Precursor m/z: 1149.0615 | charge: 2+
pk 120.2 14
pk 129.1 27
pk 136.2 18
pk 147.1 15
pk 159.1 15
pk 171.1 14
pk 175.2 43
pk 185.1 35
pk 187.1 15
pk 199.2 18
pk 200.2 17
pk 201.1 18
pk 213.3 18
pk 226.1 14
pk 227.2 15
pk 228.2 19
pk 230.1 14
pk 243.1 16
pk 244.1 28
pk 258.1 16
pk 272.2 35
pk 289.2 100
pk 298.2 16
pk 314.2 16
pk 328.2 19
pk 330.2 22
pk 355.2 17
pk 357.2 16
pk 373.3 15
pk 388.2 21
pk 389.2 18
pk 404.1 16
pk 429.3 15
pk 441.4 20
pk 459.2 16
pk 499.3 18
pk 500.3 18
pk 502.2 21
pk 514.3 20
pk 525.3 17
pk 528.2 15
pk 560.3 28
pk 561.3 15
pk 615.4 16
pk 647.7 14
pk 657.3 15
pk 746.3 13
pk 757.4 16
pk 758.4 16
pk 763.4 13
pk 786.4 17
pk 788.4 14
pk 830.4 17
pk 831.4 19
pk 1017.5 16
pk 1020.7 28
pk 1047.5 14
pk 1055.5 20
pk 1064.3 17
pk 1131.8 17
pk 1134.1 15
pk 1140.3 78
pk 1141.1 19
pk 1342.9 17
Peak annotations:
289.2  y(2)
1140.3  prec-H2O++
175.2  y(1)
272.2  y(2)-NH3
1020.7  y(18)++
560.3  y(4)
355.2  b(4)
1064.3  y(19)++
258.1  b(3)
404.1  y(3)
1017.5  y(9)-NH3
657.3  y(5)-H2O
120.2  immonium F
171.1  b(2)
230.1  a(3)
Best match: GLSPSIFTAELFSTGNDRDNR
Estimated probability: 90%
Theoretical neutral mass: 2296.1084 Da; Intensity explained: 34%; Backbone bonds with an ion: 7 of 20; Precursor neutral mass: 2296.108 Da

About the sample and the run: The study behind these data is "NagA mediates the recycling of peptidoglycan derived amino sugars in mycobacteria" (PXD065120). Taxonomy: Mycolicibacterium smegmatis. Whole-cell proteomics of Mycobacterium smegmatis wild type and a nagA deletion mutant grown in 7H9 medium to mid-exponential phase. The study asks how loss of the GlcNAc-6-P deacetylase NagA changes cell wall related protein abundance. Conditions of this sample: material: whole cells; medium: Middlebrook 7H9; time: mid-exponential phase (OD600 0.8); genotype: nagA deletion mutant. Proteins were cut into peptides with trypsin. Tandem mass spectra were obtained on Orbitrap Fusion. The fragment scans are low resolution (about ±0.5 m/z).